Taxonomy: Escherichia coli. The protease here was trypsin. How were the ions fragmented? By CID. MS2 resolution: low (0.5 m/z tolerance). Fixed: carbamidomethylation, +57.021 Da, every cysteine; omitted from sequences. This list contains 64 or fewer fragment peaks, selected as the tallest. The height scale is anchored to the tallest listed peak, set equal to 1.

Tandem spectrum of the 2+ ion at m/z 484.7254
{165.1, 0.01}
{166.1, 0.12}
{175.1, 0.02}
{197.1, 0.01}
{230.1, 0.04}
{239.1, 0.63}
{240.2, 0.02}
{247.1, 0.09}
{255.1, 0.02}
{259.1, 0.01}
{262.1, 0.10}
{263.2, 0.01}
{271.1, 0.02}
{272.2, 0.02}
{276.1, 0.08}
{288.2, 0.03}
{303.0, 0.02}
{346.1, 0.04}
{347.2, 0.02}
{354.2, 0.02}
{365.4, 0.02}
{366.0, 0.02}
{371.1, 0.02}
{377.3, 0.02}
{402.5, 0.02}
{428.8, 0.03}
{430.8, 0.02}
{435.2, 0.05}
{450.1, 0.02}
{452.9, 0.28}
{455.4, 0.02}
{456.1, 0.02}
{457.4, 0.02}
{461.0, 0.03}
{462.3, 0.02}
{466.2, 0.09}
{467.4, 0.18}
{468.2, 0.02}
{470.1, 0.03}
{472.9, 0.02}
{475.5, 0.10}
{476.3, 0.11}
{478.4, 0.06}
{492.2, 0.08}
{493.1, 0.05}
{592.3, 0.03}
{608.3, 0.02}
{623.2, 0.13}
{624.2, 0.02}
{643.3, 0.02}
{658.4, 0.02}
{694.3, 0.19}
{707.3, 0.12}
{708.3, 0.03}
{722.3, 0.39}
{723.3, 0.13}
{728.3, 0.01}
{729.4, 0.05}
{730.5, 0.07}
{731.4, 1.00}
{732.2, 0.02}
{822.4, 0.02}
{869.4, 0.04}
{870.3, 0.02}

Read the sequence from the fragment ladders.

In neutral form, the 2+ precursor at m/z 484.7254 has a mass of 967.436 Da.

The y series is read from the C-terminus and starts from water plus a proton (19.018):
y2 262.1: +243.1 = tentatively D + K/Q, or E + N, or G + W, or R + S, order unknown
y3 377.3: +115.2 = D
y4 476.3: +99.0 = V
y5 623.2: +146.9 = tentatively F, or M(+15.99)
y6 722.3: +99.1 = V
y7 869.4: +147.1 = tentatively F, or M(+15.99)
From: last y ion; to: whole peptide (MH+); difference: 99.0 = V

We read the b series from the N-terminus, starting from a proton (1.007):
b2 247.1: +246.1 = tentatively D + M, or F + V, or M(+15.99) + V, order unknown
b3 346.1: +99.0 = V
b5 592.3: +246.2 = tentatively D + M, or F + V, or M(+15.99) + V, order unknown
b6 707.3: +115.0 = D
b7 822.4: +115.1 = D
MH+ - H2O - last b ion: 128.0 = K/Q

Combined: V{147.1}V{146.9}VDD(K/Q). These steps give only the mass of each gap.

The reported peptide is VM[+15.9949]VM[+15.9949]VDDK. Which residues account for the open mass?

147.1 Da is M[+15.9949], whose residues add up to 147.035.
146.9 Da is M[+15.9949], whose residues add up to 147.035.
Total: 967.435 Da calculated, 967.436 Da from the precursor.

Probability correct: 0.99
Fragment assignments:
247.1  b2
262.1  y2
346.1  b3
377.3  y3
435.2  y7(2+)
475.5  parent-H2O(2+)
476.3  y4
592.3  b5
623.2  y5
624.2  y5 iso1
707.3  b6
708.3  b6 iso1
722.3  y6
723.3  y6 iso1
822.4  b7
869.4  y7
870.3  y7 iso1